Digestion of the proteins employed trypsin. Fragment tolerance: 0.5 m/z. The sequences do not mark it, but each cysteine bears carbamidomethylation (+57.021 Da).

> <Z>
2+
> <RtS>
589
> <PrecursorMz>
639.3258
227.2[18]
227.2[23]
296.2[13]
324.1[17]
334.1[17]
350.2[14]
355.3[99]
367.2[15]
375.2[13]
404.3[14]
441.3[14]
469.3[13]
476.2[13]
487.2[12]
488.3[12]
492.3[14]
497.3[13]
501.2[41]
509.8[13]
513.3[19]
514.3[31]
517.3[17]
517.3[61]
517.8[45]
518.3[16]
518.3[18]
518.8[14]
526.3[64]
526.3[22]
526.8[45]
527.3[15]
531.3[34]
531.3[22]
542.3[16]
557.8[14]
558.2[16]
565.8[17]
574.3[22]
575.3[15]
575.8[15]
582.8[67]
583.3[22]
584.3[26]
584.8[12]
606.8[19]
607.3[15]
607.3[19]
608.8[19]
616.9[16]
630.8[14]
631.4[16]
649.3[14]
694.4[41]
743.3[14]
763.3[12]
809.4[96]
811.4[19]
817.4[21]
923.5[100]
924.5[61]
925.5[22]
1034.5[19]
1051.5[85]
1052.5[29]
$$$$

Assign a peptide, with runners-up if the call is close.
LLQNDYQNAAK (confidence 0.99)

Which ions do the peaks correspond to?
b2 at 227.2; b3 at 355.3; a4 at 441.3; b4 at 469.3; y5-17 at 514.3; y9^2 at 526.3; y5 at 531.3; y10^2 at 582.8; b5 at 584.3; y6 at 694.4; y7 at 809.4; y8 at 923.5; y8 13C at 924.5; y9-17 at 1034.5; y9 at 1051.5; y9 13C at 1052.5